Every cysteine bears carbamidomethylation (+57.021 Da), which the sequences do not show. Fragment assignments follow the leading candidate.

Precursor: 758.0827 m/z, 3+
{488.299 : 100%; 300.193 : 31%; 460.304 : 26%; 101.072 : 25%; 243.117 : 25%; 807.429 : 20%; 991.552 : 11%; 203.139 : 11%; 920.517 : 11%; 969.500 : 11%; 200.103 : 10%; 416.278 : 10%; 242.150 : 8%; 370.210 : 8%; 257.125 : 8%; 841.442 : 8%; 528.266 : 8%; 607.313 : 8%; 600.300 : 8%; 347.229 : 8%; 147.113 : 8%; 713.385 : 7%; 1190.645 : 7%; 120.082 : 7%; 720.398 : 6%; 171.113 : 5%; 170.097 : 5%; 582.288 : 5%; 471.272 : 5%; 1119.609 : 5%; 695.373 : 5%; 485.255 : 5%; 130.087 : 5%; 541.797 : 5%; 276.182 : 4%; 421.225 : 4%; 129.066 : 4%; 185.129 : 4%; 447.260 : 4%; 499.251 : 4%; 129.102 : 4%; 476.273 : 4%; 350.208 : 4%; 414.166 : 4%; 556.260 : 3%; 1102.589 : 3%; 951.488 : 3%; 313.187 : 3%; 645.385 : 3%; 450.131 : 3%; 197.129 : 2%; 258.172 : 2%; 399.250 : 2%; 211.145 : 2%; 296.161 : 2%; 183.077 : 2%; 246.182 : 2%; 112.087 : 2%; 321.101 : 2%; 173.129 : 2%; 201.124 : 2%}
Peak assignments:
101.072: imm. Q
807.429: y7
991.552: y9
920.517: y8
969.500: b9
242.150: b3
370.210: b4
257.125: internal GAQ
841.442: b8
607.313: y5
600.300: b6
347.229: y3
147.113: y1
713.385: b7
1190.645: y11
720.398: y6
171.113: b2
582.288: b6-H2O
1119.609: y10
695.373: b7-H2O
130.087: y1-NH3
499.251: b5
129.102: y1-H2O
476.273: y4
1102.589: y10-NH3
951.488: b9-H2O
313.187: internal QLA
246.182: y2
Top candidate: LGAQETLQQLAQALSLMETVK
Probability: 99%
Elemental formula: C98H170N26O33S | Monoisotopic mass: 2271.2144 Da | Precursor mass error: +5.2 ppm | Bond coverage: 19 of 20 | Protein match: Perilipin 3 (PLIN3, A0A9L0SRM1) | Position in protein: 369-389 | Taxon: Equus caballus | Observed mass: 2271.226 Da | Order not shown by the fragments: L1-G2

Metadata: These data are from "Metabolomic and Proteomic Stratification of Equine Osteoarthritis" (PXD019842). The sample was taken from Equus caballus. Recorded for this sample: material: synovial fluid; extract: ProteoMiner depleted. Digestion of the proteins employed trypsin. Spectra from Q Exactive.